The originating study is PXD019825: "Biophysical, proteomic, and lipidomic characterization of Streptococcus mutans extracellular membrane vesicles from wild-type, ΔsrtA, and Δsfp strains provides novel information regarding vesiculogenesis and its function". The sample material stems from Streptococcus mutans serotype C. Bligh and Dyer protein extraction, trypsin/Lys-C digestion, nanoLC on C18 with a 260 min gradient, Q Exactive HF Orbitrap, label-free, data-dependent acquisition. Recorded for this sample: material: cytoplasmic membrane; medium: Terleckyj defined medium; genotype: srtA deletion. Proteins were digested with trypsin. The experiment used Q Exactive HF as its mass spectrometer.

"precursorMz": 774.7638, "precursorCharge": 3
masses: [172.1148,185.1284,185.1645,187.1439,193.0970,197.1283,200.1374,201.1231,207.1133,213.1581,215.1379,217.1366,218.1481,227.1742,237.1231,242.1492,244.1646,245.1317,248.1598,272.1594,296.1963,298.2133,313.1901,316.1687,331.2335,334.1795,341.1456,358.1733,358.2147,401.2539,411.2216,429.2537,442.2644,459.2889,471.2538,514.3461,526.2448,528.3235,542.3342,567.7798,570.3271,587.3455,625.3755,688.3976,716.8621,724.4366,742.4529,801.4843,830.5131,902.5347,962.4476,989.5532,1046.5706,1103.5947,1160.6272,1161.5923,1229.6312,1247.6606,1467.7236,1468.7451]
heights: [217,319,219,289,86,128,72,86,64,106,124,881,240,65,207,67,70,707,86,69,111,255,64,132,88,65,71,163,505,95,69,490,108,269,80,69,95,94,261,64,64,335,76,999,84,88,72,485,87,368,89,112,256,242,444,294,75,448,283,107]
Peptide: MLLAIVTLGYSGGGSTITQQLAK (confidence 0.99)
Formula: C103H176N26O32S
Calculated mass: 2321.2665 Da
Explained intensity: 81%
Cleavages seen: 18 of 22
Source protein: Penicillin-binding protein PBP2A (pbp2a, A0AAX1K1Z5)
Residues: 173-195
Taxon: Streptococcus mutans
Neutral mass: 2321.270 Da
Order taken from the database: M1-L2, V6-T7, G9-Y10, A22-K23
Assignments:
185.1284,internal-LA
185.1645,internal-IV-CO
187.1439,internal-TL-CO
197.1283,internal-TL-H2O
200.1374,y2-H2O
201.1231,y2-NH3
213.1581,internal-IV
215.1379,internal-TL
217.1366,a2
218.1481,y2
227.1742,internal-LL
242.1492,internal-QL
245.1317,b2
272.1594,internal-TLG
298.2133,internal-LLA
331.2335,y3
358.1733,internal-TQQ
358.2147,b3
401.2539,a4
429.2537,b4
442.2644,y4-NH3
459.2889,y4
471.2538,internal-ITQQ
542.3342,b5
570.3271,y5-NH3
587.3455,y5
688.3976,y6
724.4366,b7-H2O
742.4529,b7
801.4843,y7
902.5347,y8
989.5532,y9
1046.5706,y10
1103.5947,y11
1160.6272,y12
1229.6312,y13-H2O
1247.6606,y13
1467.7236,y15